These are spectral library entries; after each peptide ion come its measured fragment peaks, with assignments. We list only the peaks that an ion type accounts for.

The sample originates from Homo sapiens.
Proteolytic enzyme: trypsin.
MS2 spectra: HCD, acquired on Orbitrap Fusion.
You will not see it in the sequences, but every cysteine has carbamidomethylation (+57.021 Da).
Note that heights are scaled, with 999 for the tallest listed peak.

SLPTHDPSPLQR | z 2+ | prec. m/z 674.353
m/z: 110.071 Int.: 54 "imm(H)",
m/z: 171.112 Int.: 30 "PT-28 internal",
m/z: 173.128 Int.: 120 "a2",
m/z: 175.119 Int.: 34 "y1",
m/z: 199.108 Int.: 20 "PT internal",
m/z: 201.123 Int.: 23 "b2",
m/z: 239.113 Int.: 24 "TH internal",
m/z: 253.093 Int.: 127 "HD internal",
m/z: 303.177 Int.: 10 "y2",
m/z: 318.156 Int.: 21 "PTH-18 internal",
m/z: 336.165 Int.: 21 "PTH internal",
m/z: 354.141 Int.: 34 "THD internal",
m/z: 451.193 Int.: 167 "PTHD internal",
m/z: 475.245 Int.: 153 "y8(2+)",
m/z: 496.287 Int.: 22 "y4-17",
m/z: 513.314 Int.: 38 "y4",
m/z: 525.768 Int.: 52 "y9(2+)",
m/z: 565.289 Int.: 22 "y10-18(2+)",
m/z: 574.296 Int.: 214 "y10(2+)",
m/z: 600.347 Int.: 19 "y5",
m/z: 630.836 Int.: 14 "y11(2+)",
m/z: 635.276 Int.: 11 "PTHDPS internal",
m/z: 651.308 Int.: 32 "b6",
m/z: 679.388 Int.: 17 "y6-18",
m/z: 680.372 Int.: 28 "y6-17",
m/z: 697.398 Int.: 999 "y6",
m/z: 812.425 Int.: 189 "y7",
m/z: 949.483 Int.: 87 "y8",
m/z: 1050.530 Int.: 74 "y9",
m/z: 1147.583 Int.: 115 "y10"
Certainty: 99%

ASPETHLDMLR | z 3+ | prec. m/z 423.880
m/z: 110.071 Int.: 176 "imm(H)",
m/z: 131.082 Int.: 402 "a2",
m/z: 158.092 Int.: 32 "y1-17",
m/z: 159.076 Int.: 278 "b2",
m/z: 175.119 Int.: 295 "y1",
m/z: 199.108 Int.: 281 "PE-28 internal",
m/z: 223.154 Int.: 47 "HL-28 internal",
m/z: 227.102 Int.: 250 "PE internal",
m/z: 239.113 Int.: 136 "TH internal",
m/z: 251.150 Int.: 73 "HL internal",
m/z: 271.175 Int.: 47 "y2-17",
m/z: 288.202 Int.: 30 "y2",
m/z: 328.150 Int.: 92 "PET internal",
m/z: 350.145 Int.: 47 "ETH-18 internal",
m/z: 368.155 Int.: 43 "ETH internal",
m/z: 371.190 Int.: 388 "y9(3+)",
m/z: 392.710 Int.: 474 "y6(2+)",
m/z: 419.243 Int.: 472 "y3",
m/z: 443.234 Int.: 247 "y7(2+)",
m/z: 465.209 Int.: 242 "PETH internal",
m/z: 498.749 Int.: 229 "y8-18(2+)",
m/z: 507.756 Int.: 137 "y8(2+)",
m/z: 534.270 Int.: 796 "y4",
m/z: 547.274 Int.: 79 "y9-18(2+)",
m/z: 556.281 Int.: 190 "y9(2+)",
m/z: 647.354 Int.: 999 "y5",
m/z: 784.413 Int.: 443 "y6",
m/z: 885.460 Int.: 513 "y7",
m/z: 996.492 Int.: 31 "y8-18",
m/z: 1014.503 Int.: 216 "y8"
Certainty: 99%

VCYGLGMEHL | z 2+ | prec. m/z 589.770
m/z: 110.071 Int.: 103 "imm(H)",
m/z: 133.043 Int.: 40 "imm(C(cam))",
m/z: 136.076 Int.: 265 "imm(Y)",
m/z: 232.111 Int.: 300 "a2",
m/z: 251.150 Int.: 37 "y2-18",
m/z: 260.106 Int.: 772 "b2",
m/z: 267.108 Int.: 36 "EH internal",
m/z: 269.160 Int.: 592 "y2",
m/z: 380.191 Int.: 61 "y3-18",
m/z: 381.122 Int.: 140 "CYG internal",
m/z: 398.202 Int.: 149 "y3",
m/z: 455.167 Int.: 60 "GMEH internal",
m/z: 568.254 Int.: 143 "y5-18",
m/z: 586.264 Int.: 519 "y5",
m/z: 699.349 Int.: 203 "y6",
m/z: 738.360 Int.: 52 "y7-18",
m/z: 756.370 Int.: 838 "y7",
m/z: 901.423 Int.: 154 "y8-18",
m/z: 919.433 Int.: 999 "y8",
m/z: 1079.462 Int.: 245 "y9"
Certainty: 99%